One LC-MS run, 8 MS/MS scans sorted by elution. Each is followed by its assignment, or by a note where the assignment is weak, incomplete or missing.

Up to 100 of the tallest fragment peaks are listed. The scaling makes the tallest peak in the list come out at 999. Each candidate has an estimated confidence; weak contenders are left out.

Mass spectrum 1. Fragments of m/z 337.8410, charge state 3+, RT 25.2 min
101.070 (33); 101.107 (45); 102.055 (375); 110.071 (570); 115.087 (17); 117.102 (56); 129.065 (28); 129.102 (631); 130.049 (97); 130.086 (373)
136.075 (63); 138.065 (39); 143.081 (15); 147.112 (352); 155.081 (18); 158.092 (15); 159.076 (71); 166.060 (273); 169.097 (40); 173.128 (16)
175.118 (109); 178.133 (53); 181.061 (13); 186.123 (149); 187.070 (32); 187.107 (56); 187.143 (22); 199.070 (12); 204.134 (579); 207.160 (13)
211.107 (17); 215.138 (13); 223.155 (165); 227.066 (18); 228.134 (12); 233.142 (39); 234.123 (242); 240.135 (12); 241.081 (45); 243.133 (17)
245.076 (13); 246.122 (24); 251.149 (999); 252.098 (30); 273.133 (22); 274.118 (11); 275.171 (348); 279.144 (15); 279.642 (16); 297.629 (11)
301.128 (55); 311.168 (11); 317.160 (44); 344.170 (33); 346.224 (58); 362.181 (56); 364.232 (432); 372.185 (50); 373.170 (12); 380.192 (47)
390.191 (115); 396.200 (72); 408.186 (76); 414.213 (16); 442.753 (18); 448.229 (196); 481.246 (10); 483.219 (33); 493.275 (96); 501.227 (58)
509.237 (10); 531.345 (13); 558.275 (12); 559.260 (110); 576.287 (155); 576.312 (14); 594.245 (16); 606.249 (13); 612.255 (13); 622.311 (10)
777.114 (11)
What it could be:
* IHLEEDAGK (very strong, 99%)
Peaks accounted for: 101.07 int AG-CO; 101.11 Imm-K; 102.06 Imm-E; 110.07 Imm-H; 129.07 int AG; 129.10 y1-H2O; 130.09 y1-NH3; 147.11 y1; 159.08 int DA-CO; 186.12 y2-H2O; 187.07 int DA; 187.11 y2-NH3; 204.13 y2; 215.14 int LE-CO; 223.16 a2; 227.07 int ED-H2O; 233.14 b2-H2O; 243.13 int LE; 245.08 int ED; 251.15 b2; 275.17 y3; 346.22 b3-H2O; 362.18 int HLE-H2O; 364.23 b3; 372.19 y4-H2O; 373.17 y4-NH3; 380.19 int HLE; 493.28 b4; 501.23 y5-H2O; 509.24 int HLEE

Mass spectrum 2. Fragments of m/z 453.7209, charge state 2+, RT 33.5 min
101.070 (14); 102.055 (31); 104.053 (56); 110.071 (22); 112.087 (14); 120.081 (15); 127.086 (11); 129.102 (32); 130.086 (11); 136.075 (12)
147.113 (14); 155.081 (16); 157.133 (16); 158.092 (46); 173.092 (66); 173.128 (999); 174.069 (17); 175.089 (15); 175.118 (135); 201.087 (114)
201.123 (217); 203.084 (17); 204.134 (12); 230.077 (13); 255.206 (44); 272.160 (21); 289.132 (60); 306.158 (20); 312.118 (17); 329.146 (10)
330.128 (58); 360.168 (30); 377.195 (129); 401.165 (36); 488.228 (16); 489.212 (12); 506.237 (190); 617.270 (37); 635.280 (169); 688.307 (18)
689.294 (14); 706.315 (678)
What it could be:
* SLAEEAMR (very strong, 99%)
Peaks accounted for: 102.06 Imm-E; 104.05 Imm-M; 112.09 Imm-R-NH3; 158.09 y1-NH3; 173.09 int AE-CO; 173.13 a2; 175.09 int AM-CO; 175.12 y1; 201.09 int AE; 201.12 b2; 203.08 int AM; 272.16 b3; 289.13 y2-NH3; 306.16 y2; 312.12 int AEE-H2O; 330.13 int AEE; 360.17 y3-NH3; 377.20 y3; 401.17 int AEEA; 488.23 y4-H2O; 489.21 y4-NH3; 506.24 y4; 617.27 y5-H2O; 635.28 y5; 688.31 y6-H2O; 689.29 y6-NH3; 706.32 y6

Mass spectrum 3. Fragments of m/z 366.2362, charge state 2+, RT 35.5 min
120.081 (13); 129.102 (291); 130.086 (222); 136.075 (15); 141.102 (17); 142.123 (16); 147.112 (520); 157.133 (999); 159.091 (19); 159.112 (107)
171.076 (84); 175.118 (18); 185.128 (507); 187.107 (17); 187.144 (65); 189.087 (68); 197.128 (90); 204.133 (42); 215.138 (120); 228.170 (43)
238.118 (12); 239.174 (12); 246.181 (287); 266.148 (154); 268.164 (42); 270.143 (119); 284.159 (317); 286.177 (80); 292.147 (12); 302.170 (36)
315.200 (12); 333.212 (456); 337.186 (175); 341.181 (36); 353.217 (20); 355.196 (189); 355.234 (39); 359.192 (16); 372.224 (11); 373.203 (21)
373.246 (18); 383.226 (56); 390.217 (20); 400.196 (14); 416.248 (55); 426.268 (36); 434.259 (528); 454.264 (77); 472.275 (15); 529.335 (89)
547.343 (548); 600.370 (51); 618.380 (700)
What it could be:
* LAITSVK (moderate, 65%)
* LALTSVK (very weak, 30%)
Peaks accounted for under the best match: 129.10 y1-H2O; 130.09 y1-NH3; 147.11 y1; 157.13 a2; 159.11 int SV-CO; 171.08 int TS-H2O; 185.13 b2; 187.11 int SV; 187.14 int IT-CO; 189.09 int TS; 197.13 int IT-H2O; 215.14 int IT; 228.17 y2-H2O; 246.18 y2; 268.16 int AIT-H2O; 284.16 int ITS-H2O; 286.18 int AIT; 302.17 int ITS; 315.20 y3-H2O; 333.21 y3; 416.25 y4-H2O; 434.26 y4; 529.34 y5-H2O; 547.34 y5; 600.37 y6-H2O; 618.38 y6

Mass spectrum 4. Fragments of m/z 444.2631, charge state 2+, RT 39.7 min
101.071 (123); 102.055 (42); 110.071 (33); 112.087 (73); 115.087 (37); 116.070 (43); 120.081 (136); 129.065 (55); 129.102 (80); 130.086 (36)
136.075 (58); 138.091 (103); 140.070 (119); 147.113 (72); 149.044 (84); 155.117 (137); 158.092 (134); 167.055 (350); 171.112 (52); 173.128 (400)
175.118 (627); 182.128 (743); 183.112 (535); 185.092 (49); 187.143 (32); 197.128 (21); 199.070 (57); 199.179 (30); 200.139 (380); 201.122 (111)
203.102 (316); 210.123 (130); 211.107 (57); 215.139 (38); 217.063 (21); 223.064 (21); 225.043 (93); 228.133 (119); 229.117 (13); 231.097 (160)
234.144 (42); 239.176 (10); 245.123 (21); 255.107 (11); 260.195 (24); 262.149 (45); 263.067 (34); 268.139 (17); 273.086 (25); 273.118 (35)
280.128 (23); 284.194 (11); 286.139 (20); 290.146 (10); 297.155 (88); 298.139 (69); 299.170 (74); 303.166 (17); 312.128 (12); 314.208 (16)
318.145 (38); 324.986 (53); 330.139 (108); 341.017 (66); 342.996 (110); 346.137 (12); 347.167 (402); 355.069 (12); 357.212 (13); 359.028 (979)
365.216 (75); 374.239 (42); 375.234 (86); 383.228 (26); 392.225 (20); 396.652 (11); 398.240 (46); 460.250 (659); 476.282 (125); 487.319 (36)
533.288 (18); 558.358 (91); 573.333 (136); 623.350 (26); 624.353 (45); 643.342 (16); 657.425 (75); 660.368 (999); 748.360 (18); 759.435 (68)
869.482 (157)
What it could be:
* TEVALNIK (strong, 90%)
Peaks accounted for: 102.06 Imm-E; 129.10 y1-H2O; 130.09 y1-NH3; 147.11 y1; 203.10 a2; 231.10 b2; 260.20 y2; 357.21 y3-NH3; 374.24 y3; 487.32 y4; 558.36 y5; 657.43 y6
Probable co-eluting peptide: QVSILGDR (2+, m/z 444.25): 175.12 y1; 228.13 b2; 290.15 y2; 347.17 y3; 460.25 y4; 573.33 y5; 660.37 y6; 759.44 y7

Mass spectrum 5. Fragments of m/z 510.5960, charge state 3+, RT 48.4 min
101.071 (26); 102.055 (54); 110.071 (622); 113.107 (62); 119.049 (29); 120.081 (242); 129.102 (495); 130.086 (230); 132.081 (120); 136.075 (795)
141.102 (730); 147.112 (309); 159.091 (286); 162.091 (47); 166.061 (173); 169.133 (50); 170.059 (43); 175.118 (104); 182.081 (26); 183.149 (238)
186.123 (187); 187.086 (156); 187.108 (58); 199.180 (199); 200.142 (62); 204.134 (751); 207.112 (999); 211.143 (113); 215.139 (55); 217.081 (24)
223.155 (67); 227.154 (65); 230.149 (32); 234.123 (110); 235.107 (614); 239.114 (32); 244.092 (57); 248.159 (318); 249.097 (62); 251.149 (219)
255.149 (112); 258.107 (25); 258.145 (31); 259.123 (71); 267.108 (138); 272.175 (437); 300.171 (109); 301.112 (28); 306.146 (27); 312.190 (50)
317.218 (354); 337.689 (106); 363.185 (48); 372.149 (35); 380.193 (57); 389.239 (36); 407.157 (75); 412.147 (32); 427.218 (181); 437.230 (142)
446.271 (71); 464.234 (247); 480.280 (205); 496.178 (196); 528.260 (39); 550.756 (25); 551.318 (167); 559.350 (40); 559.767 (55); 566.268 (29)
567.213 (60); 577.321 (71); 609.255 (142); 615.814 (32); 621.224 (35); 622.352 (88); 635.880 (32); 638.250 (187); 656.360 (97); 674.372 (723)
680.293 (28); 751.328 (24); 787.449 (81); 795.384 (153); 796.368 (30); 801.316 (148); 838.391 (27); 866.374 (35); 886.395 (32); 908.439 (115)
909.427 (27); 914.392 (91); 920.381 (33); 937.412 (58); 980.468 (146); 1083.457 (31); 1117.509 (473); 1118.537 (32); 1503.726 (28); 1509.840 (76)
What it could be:
* LWIHENDAAYLGK (very strong, 98%)
Peaks accounted for: 102.06 Imm-E; 110.07 Imm-H; 129.10 y1-H2O; 130.09 y1-NH3; 136.08 Imm-Y; 147.11 y1; 159.09 Imm-W; 186.12 y2-H2O; 187.11 y2-NH3; 204.13 y2; 258.11 int DAA; 272.18 a2; 300.17 b2; 301.11 int NDA; 306.15 int AAY; 317.22 y3; 372.15 int NDAA; 380.19 int IHE; 437.23 int WIH; 480.28 y4; 496.18 int HEND; 550.76 y10-NH3++; 551.32 y5; 566.27 int WIHE; 615.81 y11++; 622.35 y6; 980.47 y9
Probable co-eluting peptide: SFIPITDTK (2+, m/z 511.28): 235.11 b2; 248.16 y2; 363.19 y3; 464.23 y4; 577.32 y5; 674.37 y6

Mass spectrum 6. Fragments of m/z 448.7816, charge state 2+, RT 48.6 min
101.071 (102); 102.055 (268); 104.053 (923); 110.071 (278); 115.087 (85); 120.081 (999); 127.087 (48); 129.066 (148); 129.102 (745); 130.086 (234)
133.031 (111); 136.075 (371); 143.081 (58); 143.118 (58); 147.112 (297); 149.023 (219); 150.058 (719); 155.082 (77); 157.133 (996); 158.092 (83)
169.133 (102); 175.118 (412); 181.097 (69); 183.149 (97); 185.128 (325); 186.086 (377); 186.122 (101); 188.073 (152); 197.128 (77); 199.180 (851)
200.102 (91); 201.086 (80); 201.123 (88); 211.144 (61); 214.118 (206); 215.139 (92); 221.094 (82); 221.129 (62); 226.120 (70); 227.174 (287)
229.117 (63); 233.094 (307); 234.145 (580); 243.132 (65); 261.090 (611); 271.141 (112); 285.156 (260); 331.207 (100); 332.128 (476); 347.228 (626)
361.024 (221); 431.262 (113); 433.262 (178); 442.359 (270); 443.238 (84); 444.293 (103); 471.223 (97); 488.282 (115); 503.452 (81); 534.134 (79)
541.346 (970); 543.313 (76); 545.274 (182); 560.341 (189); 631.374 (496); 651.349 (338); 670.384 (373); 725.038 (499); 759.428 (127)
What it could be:
* LLEPLGVR (very strong, 99%)
Peaks accounted for: 102.06 Imm-E; 158.09 y1-NH3; 175.12 y1; 199.18 a2; 227.17 b2; 331.21 y3; 444.29 y4; 541.35 y5; 670.38 y6

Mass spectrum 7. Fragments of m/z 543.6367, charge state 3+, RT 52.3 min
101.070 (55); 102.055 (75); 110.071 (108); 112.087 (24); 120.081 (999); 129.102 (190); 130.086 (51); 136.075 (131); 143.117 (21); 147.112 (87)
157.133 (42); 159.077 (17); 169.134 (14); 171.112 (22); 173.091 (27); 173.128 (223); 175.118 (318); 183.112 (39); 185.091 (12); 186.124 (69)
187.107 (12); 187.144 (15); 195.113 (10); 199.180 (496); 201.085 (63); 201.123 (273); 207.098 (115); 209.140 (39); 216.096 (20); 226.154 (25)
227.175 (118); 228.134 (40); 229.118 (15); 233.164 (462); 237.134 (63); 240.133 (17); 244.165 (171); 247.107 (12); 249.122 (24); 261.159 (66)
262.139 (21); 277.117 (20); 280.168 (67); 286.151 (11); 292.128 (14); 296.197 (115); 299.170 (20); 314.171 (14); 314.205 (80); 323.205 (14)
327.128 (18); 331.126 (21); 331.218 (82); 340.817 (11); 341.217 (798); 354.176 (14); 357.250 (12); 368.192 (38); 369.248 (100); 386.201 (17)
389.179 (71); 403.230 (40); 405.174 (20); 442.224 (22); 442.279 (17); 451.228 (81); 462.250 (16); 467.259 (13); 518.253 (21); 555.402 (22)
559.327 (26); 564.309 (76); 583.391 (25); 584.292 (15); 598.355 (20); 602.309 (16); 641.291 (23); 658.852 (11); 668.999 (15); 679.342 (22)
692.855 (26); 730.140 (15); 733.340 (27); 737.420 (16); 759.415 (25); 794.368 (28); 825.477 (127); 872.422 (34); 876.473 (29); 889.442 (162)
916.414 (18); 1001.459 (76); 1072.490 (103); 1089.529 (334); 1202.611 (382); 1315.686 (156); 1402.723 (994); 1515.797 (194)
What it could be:
* LLSLLAESQDVERR (very strong, 99%)
Peaks accounted for: 101.07 Imm-Q; 102.06 Imm-E; 112.09 Imm-R-NH3; 173.09 int AE-CO; 173.13 int LS-CO; 175.12 y1; 183.11 int LS-H2O; 199.18 a2; 201.09 int AE; 201.12 int LS; 216.10 int SQ; 227.18 b2; 229.12 int VE; 280.17 y4++; 286.15 int ER; 296.20 b3-H2O; 314.17 int LAE; 314.21 b3; 331.13 int SQD; 331.22 y2; 559.33 y4; 692.86 y12-H2O++; 872.42 y7-NH3; 889.44 y7; 1001.46 y8-NH3; 1072.49 y9-NH3; 1089.53 y9; 1202.61 y10; 1315.69 y11; 1402.72 y12; 1515.80 y13

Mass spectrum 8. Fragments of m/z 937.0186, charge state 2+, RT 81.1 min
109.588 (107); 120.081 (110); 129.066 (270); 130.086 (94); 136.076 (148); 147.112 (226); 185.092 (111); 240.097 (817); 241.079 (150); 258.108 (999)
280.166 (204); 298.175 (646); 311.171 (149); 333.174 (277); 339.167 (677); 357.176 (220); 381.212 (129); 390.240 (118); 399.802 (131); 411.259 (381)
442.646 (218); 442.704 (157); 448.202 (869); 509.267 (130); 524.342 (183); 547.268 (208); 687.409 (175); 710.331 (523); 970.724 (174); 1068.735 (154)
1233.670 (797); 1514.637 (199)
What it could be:
* EQVLGLPSILIYVDGEK (very strong, 99%)
Peaks accounted for: 130.09 y1-NH3; 136.08 Imm-Y; 147.11 y1; 185.09 int PS; 240.10 b2-H2O; 241.08 b2-NH3; 258.11 b2; 280.17 int LPS-H2O; 298.18 int LPS; 333.17 y3; 339.17 b3-H2O; 357.18 b3; 411.26 int LPSI; 448.20 y4; 509.27 b5-H2O; 524.34 int PSILI; 547.27 y5; 687.41 int PSILIY; 710.33 y6; 1233.67 y11

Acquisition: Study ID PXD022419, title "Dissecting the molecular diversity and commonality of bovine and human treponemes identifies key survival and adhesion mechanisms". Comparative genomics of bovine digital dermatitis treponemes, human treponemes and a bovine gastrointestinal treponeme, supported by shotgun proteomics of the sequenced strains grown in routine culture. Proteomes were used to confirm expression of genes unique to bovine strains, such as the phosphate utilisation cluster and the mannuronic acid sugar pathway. Conditions of this sample: material: cell pellet. Protease: trypsin. The instrument in this experiment was Q Exactive.